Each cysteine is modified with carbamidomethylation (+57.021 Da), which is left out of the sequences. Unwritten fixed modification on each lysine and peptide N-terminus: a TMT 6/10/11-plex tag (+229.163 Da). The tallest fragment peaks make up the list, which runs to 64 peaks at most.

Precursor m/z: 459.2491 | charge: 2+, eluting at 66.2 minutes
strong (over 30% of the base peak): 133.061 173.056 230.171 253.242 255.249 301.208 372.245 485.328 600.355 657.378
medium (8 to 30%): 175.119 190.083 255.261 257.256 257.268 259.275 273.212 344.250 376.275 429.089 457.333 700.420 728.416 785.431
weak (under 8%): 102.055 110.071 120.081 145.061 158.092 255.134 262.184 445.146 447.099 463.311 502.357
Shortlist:
* AAIDGAGN | 99%
Elemental formula: C35[13C]4H65N10[15N]O14
Calculated monoisotopic mass: 916.4817 Da
Mass error: +2.1 ppm
Protein: Thymopoietin b (A0A3Q2CQ06)
Identified fragments: 133.061 y1; 173.056 y2-NH3; 190.083 y2; 230.171 tag ion; 273.212 a1; 301.208 b1; 344.250 a2; 372.245 b2; 457.333 a3; 485.328 b3; 600.355 b4; 657.378 b5; 700.420 a6; 728.416 b6; 785.431 b7

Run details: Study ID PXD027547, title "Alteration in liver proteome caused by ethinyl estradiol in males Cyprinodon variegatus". The specimen is from Cyprinodon variegatus. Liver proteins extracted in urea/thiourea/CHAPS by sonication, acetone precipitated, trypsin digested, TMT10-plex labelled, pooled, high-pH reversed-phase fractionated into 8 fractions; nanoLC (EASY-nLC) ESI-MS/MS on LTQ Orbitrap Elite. Conditions of this sample: run type: fraction series; material: liver; sex: male; TMT mix: 5 ethinyl estradiol 100 ng/L pools and 5 solvent control (DMSO) pools; time: 7 days exposure. Proteolytic enzyme: trypsin. MS used: LTQ Orbitrap Elite.